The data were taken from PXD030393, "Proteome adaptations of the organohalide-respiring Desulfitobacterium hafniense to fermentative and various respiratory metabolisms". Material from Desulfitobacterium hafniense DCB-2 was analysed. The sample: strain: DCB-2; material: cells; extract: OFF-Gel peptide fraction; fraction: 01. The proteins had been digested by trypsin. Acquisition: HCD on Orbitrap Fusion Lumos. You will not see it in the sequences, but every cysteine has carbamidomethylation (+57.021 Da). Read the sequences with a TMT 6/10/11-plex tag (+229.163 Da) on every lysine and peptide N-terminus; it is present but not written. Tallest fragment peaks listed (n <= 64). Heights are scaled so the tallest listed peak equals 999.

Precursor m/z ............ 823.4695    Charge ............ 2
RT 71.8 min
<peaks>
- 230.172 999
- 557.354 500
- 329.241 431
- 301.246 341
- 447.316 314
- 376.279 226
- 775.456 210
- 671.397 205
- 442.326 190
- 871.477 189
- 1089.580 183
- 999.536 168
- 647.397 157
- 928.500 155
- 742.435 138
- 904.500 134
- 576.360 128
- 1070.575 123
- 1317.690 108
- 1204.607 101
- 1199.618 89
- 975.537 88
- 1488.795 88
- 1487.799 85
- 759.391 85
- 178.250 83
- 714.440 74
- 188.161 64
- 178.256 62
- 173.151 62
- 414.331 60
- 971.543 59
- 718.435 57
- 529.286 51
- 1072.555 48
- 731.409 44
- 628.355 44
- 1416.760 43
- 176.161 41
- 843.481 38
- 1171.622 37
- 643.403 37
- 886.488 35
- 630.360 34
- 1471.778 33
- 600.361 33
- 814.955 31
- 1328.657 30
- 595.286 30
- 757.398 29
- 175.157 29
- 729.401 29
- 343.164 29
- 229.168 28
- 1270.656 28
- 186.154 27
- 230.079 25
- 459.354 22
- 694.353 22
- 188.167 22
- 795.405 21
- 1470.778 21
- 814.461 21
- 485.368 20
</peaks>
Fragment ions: 230.079: int(DN), 230.172: whole tag, 301.246: a1, 329.241: b1, 343.164: int(IDN), 376.279: y1, 414.331: a2, 442.326: b2, 447.316: y2, 557.354: b3, 576.360: y3, 643.403: a4, 647.397: y4, 671.397: b4, 714.440: a5, 718.435: y5, 742.435: b5, 775.456: y6, 814.461: precursor-H2O++, 814.955: precursor-NH3++, 843.481: a6, 871.477: b6, 886.488: y7-H2O, 904.500: y7, 928.500: b7, 971.543: a8, 975.537: y8, 999.536: b8, 1070.575: b9, 1072.555: y9-NH3, 1089.580: y9, 1171.622: a10, 1199.618: b10, 1204.607: y10, 1270.656: b11, 1317.690: y11
Interpretation: VIDNAQ(+0.98)GAAEAK
Certainty: 0.99
Elemental formula: C65[13C]8H122N16[15N]2O24
Backbone bonds with an ion: 11 of 11
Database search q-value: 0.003
Neutral mass: 1644.924 Da
Residues whose order the peaks leave open: none